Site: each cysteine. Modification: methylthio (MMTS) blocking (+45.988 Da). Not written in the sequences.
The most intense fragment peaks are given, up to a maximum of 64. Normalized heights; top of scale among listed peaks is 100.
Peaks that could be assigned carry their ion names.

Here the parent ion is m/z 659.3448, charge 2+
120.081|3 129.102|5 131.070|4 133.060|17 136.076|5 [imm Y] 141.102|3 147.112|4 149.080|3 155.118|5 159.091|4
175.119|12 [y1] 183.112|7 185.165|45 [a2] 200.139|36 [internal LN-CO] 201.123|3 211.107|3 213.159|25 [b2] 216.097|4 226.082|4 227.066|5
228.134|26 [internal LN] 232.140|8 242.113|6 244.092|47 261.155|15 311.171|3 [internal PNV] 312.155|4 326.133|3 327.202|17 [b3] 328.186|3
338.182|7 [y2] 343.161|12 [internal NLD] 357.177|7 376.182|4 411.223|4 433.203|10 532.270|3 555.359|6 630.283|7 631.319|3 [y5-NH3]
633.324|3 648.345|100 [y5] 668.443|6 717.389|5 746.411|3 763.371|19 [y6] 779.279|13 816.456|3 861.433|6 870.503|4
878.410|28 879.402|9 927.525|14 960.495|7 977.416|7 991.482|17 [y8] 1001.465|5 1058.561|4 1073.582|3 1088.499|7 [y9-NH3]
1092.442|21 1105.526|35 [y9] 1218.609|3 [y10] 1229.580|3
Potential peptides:
1. VLNLDDPNVYR (confidence 99%)
Precursor mass error: +2.0 ppm; Cleavages seen: 7 of 10; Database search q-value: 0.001; Precursor neutral mass: 1316.675 Da; Order not shown by the fragments: L4-D5, P7-V9

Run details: Source species: Marchantia polymorpha. enzyme=trypsin. The spectra come from Orbitrap Exploris 480, and fragmentation was by HCD.